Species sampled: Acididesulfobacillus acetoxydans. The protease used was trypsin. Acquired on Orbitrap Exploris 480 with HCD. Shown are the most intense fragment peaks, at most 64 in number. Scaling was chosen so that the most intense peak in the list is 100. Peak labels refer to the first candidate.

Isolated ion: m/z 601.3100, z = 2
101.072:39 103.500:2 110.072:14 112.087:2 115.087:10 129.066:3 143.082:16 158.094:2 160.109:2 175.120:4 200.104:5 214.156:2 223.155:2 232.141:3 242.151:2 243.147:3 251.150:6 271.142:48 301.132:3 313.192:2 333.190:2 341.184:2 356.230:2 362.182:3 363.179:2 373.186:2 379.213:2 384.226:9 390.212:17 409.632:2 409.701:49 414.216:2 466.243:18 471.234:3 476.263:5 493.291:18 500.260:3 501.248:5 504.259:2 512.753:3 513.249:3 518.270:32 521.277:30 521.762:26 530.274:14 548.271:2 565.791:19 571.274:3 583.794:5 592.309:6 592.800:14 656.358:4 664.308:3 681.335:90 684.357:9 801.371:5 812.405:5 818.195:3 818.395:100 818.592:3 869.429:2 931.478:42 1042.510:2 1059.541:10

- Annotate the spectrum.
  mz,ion
101.07,immonium Q
110.07,immonium H
112.09,immonium R-NH3
115.09,a2
143.08,b2
158.09,y1-NH3
175.12,y1
200.10,internal AQ
214.16,internal QL-CO
223.16,internal LH-CO
232.14,y2
242.15,internal QL
243.15,a3
251.15,internal LH
271.14,b3
301.13,internal HY
333.19,y3
356.23,a4
373.19,y4-NH3
379.21,internal QLH
384.23,b4
390.21,y4
409.70,y7^2
414.22,internal LHY
466.24,y8^2
500.26,y5-H2O
501.25,y5-NH3
504.26,b5-NH3
518.27,y5
521.76,y9-NH3^2
530.27,y9^2
565.79,y10^2
592.31,precursor-H2O^2
592.80,precursor-NH3^2
664.31,y6-NH3
681.34,y6
801.37,y7-NH3
812.41,b7
818.40,y7
869.43,b8
931.48,y8
1042.51,y9-NH3
1059.54,y9

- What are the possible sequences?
  AAQLHYQGTGR
Assignment confidence: secure

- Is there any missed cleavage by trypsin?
  None.

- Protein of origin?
  Small ribosomal subunit protein uS9 (rpsI, A0A8S0W201), residues 2 to 12.

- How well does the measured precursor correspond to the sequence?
  A theoretical m/z of 601.3073 puts the error at +4.6 ppm.

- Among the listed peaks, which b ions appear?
  b2, b3, b4, b7 and b8.